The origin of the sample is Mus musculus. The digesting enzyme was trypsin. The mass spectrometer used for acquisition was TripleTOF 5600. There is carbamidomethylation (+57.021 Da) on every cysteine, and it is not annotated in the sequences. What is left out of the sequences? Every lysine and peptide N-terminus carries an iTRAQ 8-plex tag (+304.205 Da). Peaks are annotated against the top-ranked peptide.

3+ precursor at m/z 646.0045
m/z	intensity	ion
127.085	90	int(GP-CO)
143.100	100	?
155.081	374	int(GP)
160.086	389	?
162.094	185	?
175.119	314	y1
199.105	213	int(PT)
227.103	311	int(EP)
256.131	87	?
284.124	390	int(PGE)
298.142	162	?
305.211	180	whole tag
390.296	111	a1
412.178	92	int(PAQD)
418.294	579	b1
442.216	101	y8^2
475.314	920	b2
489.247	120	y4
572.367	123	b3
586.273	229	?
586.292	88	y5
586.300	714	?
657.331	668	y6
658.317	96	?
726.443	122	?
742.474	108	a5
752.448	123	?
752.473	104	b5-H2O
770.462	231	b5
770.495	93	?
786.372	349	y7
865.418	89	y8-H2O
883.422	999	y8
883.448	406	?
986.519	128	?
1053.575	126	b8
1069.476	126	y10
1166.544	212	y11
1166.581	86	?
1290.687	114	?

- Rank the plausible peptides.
  LGPPTPGEPEAPAQDR (firm)

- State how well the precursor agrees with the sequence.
  The error is -4.5 ppm relative to the theoretical m/z of 646.0074.

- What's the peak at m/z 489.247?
  It is y4 at m/z 489.247: the last 4 residues (AQDR), charge 1+.